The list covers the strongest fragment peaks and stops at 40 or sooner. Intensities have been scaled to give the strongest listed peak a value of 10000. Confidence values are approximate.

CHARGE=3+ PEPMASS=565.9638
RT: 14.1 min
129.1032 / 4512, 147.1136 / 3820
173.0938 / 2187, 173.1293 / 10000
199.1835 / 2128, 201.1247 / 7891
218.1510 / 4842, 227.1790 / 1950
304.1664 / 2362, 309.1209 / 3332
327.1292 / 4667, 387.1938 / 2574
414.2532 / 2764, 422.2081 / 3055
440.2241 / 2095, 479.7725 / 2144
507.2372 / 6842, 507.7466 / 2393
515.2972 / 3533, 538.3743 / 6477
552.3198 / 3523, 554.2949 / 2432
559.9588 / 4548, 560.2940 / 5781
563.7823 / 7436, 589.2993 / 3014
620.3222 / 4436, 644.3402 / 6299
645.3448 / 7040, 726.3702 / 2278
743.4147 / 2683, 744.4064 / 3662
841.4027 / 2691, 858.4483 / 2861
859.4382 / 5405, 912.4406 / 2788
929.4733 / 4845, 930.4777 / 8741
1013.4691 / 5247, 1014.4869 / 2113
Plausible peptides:
#1 QGGTLLITADHGNAEAK (prob. 90%)
PTMs: none; Elemental formula: C71H118N22O26; Mass error: +6.4 ppm; Cleavages seen: 6 of 16; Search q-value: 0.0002; Source protein: 2,3-bisphosphoglycerate-independent phosphoglycerate mutase (gpmI, A0A8S0X310); Organism: Acididesulfobacillus acetoxydans; Precursor neutral mass: 1694.870 Da; Residues whose order the peaks leave open: Q1-L5, T8-H11, G12-E15
Labelled peaks: 129.10 [y1-H2O] | 147.11 [y1] | 201.12 [y2-NH3] | 218.15 [y2] | 327.13 [b4-NH3] | 507.24 [y10^2] | 552.32 [b6-H2O] | 554.29 [b11^2] | 559.96 [precursor-H2O^3] | 560.29 [precursor-NH3^3] | 563.78 [y11^2] | 589.30 [y6] | 620.32 [y12^2] | 1013.47 [y10]

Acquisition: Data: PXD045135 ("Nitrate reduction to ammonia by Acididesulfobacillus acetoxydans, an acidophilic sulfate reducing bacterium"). This sample is of Acididesulfobacillus acetoxydans origin. The sample: strain: DSM 29876; material: cells; medium: anoxic basal medium with glycerol and yeast extract; time: mid-exponential phase; treatment: nitrate as electron acceptor (20 mM nitrate). Proteolytic enzyme: trypsin. Measured on Orbitrap Exploris 480 (HCD).